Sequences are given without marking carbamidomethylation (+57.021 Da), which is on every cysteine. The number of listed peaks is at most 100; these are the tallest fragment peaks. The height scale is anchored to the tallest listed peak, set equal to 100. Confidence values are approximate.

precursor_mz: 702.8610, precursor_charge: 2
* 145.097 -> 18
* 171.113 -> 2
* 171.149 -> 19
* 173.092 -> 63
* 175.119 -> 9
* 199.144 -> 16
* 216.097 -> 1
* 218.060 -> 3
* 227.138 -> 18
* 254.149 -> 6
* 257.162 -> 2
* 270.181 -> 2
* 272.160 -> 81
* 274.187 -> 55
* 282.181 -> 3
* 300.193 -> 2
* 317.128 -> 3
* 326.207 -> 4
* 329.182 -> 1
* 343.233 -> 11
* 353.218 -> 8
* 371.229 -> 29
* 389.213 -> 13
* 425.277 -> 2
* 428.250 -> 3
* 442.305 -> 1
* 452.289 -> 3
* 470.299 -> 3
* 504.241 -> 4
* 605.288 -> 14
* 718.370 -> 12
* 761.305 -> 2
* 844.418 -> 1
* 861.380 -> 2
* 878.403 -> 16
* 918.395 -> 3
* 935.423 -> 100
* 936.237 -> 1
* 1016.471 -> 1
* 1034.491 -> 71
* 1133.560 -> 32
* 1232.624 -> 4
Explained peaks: 145.10: a(2)+; 171.11: AV internal; 171.15: VV-CO internal; 173.09: b(2)+; 175.12: y(1)+; 199.14: VV internal; 218.06: GC internal; 254.15: b(3)-H2O+; 257.16: y(2)-NH3+; 270.18: AVV internal; 272.16: b(3)+; 274.19: y(2)+; 317.13: VGC internal; 343.23: a(4)+; 353.22: b(4)-H2O+; 371.23: b(4)+; 389.21: y(3)+; 442.31: a(5)+; 452.29: b(5)-H2O+; 470.30: b(5)+; 504.24: y(4)+; 605.29: y(5)+; 718.37: y(6)+; 861.38: y(7)-NH3+; 878.40: y(7)+; 918.40: y(8)-NH3+; 935.42: y(8)+; 1034.49: y(9)+; 1133.56: y(10)+; 1232.62: y(11)+
Best hit: TAVVVGCITDDVR
Assignment confidence: very strong, 99%
Modified residues: only the fixed ones
Monoisotopic mass: 1403.7079 Da
Order taken from the database: T1-A2

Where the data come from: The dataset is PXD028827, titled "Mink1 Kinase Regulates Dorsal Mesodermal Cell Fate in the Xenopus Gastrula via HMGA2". Species sampled: Xenopus tropicalis. Conditions of this sample: material: whole embryo lysate, soluble fraction; genotype: wild type; treatment: uninjected control; time: stage 11.5. Note that the instrument was LTQ Orbitrap Elite.